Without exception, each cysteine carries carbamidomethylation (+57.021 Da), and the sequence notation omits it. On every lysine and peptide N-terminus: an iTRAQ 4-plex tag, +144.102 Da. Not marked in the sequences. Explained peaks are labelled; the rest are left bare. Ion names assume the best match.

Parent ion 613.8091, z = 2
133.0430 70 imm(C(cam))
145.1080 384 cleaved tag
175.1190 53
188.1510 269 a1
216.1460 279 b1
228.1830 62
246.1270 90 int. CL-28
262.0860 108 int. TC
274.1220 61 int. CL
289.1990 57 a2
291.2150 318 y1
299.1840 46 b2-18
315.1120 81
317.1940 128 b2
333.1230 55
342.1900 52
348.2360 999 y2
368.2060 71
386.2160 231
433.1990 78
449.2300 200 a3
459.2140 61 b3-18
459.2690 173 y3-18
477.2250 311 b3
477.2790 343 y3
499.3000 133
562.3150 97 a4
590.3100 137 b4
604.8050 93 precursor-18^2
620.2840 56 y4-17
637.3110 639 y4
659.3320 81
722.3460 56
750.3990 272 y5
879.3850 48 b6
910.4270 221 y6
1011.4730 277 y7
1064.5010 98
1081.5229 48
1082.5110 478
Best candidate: ATCLCEGK 0.99
Chemical formula: C44[13C]6H87N13[15N]2O16S2 | Monoisotopic mass: 1225.6039 Da | Bond coverage: 7 of 7 | Neutral mass: 1225.604 Da

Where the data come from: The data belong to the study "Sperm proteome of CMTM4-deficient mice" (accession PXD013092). Taxonomy: Mus musculus. Experimental condition: material: sperm; itraq mix: Cmtm4 knockout and wild type. The digesting enzyme was trypsin. Instrument | Q Exactive.